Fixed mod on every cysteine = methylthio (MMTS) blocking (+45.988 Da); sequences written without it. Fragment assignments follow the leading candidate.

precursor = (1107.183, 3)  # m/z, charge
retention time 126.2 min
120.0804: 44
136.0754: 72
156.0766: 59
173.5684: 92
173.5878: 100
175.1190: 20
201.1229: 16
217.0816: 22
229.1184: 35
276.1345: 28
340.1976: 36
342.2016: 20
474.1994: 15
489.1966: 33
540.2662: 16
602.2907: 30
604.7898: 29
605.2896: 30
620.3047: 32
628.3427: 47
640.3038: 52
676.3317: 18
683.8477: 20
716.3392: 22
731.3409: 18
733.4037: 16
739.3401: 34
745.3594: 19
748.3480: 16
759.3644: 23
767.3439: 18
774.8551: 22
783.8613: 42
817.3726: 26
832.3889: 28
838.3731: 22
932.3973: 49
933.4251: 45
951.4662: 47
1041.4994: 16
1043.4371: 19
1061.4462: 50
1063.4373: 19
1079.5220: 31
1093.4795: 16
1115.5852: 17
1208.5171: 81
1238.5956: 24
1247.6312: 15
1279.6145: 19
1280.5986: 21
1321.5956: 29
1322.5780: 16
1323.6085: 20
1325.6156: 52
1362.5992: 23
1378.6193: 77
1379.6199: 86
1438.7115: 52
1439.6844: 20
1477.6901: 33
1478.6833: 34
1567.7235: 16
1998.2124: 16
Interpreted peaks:
y1 +H	156.08
y3 +AI	340.20
y4 +C	489.20
y5 +L	602.29
y7 +TN	817.37
y8 +D	932.40
y9 +E	1061.45
y10 +F	1208.52
y11 +L	1321.60
y12 +G	1378.62
y13 +V	1477.69
y13 2+	739.34
b2 +FQ	276.13
b6	620.30
b7 +M[Oxidation]	767.34
b8 +A	838.37
b9 +L	951.47
b10 +Q	1079.52
b12 +EA	1279.61
y9-H2O	1043.44
internal SE	217.08
imm(F)	120.08
imm(Y)	136.08
y12 M+1	1379.62
y13 M+1	1478.68
Best candidate: FQSSAVM[Oxidation]ALQEASEAYLVGLFEDTNLCAIH
Estimated confidence: 99%
Modified residues: oxidation on M7 | Molecular formula: C145H223N35O48S3 | Theoretical neutral mass: 3318.5247 Da | Intensity explained: 48% | Bonds covered: 18 of 29 | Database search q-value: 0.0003 | Measured neutral mass: 3318.527 Da | Stretches of unproven order: F1-Q2, S3-V6, E11-A12, S13-L17, T24-N25, A28-I29

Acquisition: Biological source: Mus musculus. Conditions of this sample: material: lacrimal gland; strain: NOR/LtJ (NOD-derived); health: Sjögren's disease model (dry eye); time: 38 weeks of age; extract: urea lysate, S-Trap tryptic digest. Digest: trypsin. The measurements used Orbitrap Fusion ETD as the mass spectrometer and HCD for fragmentation.